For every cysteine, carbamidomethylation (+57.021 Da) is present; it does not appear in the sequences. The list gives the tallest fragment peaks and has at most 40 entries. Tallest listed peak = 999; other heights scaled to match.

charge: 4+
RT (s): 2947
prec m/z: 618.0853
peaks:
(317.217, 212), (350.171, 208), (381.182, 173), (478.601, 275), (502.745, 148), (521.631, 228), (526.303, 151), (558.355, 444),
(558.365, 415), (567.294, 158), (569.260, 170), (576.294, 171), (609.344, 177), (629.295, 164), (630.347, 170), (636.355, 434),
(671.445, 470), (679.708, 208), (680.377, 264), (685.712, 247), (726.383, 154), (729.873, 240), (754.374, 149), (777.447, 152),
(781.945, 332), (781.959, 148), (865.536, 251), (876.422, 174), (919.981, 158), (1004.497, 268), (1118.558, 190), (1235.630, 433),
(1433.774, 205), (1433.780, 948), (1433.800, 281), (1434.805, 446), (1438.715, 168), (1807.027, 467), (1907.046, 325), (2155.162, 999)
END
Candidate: SNITFTMIKPDAVADGHIGAILGK
Probability correct: 0.90
Not ruled out: -
Mods: none | Molecular formula: C110H181N29O33S | Intensity explained: 38% | Order taken from the database: S1-I3, T4-F5, T6-K9, D11-V13, A14-D15, G16-H17, G19-I21, L22-K24
Peak identities: [(2155.162, "y21"), (671.445, "y7"), (636.355, "y19+++"), (558.365, "y6"), (1907.046, "y19"), (478.601, "y15+++"), (865.536, "y9"), (317.217, "y3"), (350.171, "internal TFT"), (1433.774, "y15"), (569.260, "internal PDAVAD"), (567.294, "b10++"), (526.303, "y11++")]

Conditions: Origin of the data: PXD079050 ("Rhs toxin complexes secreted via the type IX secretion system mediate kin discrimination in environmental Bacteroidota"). Material from Chryseobacterium nematophagum was analysed. Sample details: material: culture supernatant (secreted proteins); genotype: wild type; time: overnight culture; extract: TCA precipitation. Protein cleavage by trypsin. The data come from timsTOF HT.